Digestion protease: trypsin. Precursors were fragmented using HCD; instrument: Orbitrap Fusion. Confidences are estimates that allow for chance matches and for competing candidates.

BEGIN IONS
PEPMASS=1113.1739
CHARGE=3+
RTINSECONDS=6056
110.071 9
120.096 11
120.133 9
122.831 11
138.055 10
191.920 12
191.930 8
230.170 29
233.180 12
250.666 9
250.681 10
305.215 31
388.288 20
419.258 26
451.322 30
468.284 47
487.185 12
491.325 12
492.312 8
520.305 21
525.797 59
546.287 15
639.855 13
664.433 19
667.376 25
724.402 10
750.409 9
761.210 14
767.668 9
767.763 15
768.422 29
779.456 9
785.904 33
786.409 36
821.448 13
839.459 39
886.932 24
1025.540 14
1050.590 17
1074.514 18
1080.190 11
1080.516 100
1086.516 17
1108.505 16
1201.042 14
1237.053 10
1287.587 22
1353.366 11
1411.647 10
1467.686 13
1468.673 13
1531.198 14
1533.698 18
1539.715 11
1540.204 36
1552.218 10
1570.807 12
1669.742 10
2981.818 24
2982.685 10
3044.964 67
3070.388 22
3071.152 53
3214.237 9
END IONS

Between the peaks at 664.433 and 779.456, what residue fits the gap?
The gap is 115.023, which matches aspartate (D), residue mass 115.027.

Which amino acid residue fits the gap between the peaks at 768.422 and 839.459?
Difference 71.037, in line with alanine (A) (residue mass 71.037).

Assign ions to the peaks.
- y1 +K[TMTpro], 451.322
- y3 +VN, 664.433
- y4 +D, 779.456
- y5^2 +R, 468.284
- y6 +D, 1050.590
- y6^2, 525.797
- y8^2 +ID, 639.855
- y10 +YE, 1570.807
- y10^2, 785.904
- y12^2 +SD, 886.932
- b1 +[TMTpro]-N, 419.258
- b2 +T, 520.305
- b3 +F, 667.376
- b4 +T, 768.422
- b5 +A, 839.459
- b6 +W, 1025.540
- y17-H3PO4^2, 1201.042
- b4-H2O, 750.409
- b5-H2O, 821.448
- b10-H3PO4, 1467.686
- b12-H3PO4, 1669.742
- a2, 492.312
- precursor-H3PO4^3, 1080.516
- tag ion, 305.215
- y10^2+i, 786.409

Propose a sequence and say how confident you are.
[TMTpro]-NTFTAWS[Phospho]EEDSDYEIDDRDVNK[TMTpro] (0.98)

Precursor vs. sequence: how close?
Calculated m/z 1113.1725 implies an error of +1.3 ppm.

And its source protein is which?
La-related protein 1 (Larp1, Q6ZQ58), residues 598 to 619.